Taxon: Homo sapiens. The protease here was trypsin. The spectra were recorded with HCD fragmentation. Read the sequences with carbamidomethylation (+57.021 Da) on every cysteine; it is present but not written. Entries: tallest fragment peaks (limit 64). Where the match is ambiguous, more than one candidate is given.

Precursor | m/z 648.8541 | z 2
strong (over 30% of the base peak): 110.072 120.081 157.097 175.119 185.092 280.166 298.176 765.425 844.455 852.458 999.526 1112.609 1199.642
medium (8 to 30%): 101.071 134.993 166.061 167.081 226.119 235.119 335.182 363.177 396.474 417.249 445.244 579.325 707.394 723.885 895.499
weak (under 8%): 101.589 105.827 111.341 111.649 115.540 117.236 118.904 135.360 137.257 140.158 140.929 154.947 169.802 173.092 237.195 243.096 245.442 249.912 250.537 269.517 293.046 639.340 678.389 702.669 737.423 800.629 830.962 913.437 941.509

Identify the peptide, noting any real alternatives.
PSLFSSVQLYR
Conf.: secure

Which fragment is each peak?
| m/z | ion |
|---|---|
| 101.071 | imm(Q) |
| 120.081 | imm(F) |
| 157.097 | a2 |
| 167.081 | b2-18 |
| 175.119 | y1 |
| 185.092 | b2 |
| 280.166 | b3-18 |
| 298.176 | b3 |
| 417.249 | a4 |
| 445.244 | b4 |
| 579.325 | y4 |
| 678.389 | y5 |
| 765.425 | y6 |
| 852.458 | y7 |
| 941.509 | b9-18 |
| 999.526 | y8 |
| 1112.609 | y9 |
| 1199.642 | y10 |

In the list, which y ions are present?
y1, y4, y5, y6, y7, y8, y9 and y10.

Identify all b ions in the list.
b2, b3 and b4.